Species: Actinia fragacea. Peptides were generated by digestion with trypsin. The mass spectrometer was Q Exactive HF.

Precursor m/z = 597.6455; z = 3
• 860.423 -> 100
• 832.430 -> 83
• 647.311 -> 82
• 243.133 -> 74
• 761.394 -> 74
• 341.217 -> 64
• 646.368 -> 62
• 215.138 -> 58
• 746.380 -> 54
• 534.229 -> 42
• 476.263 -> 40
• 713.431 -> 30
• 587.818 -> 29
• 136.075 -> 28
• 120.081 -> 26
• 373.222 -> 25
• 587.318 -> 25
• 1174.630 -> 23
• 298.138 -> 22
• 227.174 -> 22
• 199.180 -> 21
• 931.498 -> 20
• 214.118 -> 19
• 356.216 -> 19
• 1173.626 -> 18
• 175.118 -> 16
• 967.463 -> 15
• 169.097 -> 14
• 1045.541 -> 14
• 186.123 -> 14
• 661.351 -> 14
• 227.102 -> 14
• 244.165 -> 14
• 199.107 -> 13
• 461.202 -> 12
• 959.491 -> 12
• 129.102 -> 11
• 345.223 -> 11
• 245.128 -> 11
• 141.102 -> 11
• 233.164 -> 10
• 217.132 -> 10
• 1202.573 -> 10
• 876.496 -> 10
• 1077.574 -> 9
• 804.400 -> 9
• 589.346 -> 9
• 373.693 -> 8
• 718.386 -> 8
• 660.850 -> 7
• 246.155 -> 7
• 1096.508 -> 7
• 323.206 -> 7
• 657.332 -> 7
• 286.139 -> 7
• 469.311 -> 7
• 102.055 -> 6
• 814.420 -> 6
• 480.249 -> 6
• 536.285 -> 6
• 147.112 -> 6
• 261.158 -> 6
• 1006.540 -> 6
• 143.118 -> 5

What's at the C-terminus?
Arginine (R)

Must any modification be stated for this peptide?
No.

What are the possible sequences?
RFDDIVNVADGIMVAR
How sure: 0.99

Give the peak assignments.
y1 +R = 175.12; y2 +A = 246.16; y3 +V = 345.22; y4 +M = 476.26; y5 +I = 589.35; y6 +G = 646.37; y7 +D = 761.39; y8 +A = 832.43; y9 +V = 931.50; y10 +N = 1045.54; b4 = 534.23; b5 +I = 647.31; b6 +V = 746.38; b6²⁺ = 373.69; b7 +N = 860.42; b8 +V = 959.49; b8²⁺ = 480.25; b11 +ADG = 1202.57; y8-H2O = 814.42; a6 = 718.39; VN-CO internal = 186.12; VN internal = 214.12; VAD internal = 286.14; imm. F = 120.08
Probable second peptide in the scan: IEIIFPAEYPFKPPK, charge 3, m/z 597.00; its peaks: y1 = 147.11; b2 = 243.13; y2 = 244.17; y3 = 341.22; b3 = 356.22; y4 = 469.31; y6 = 713.43; y7 = 876.50; y10 = 1173.63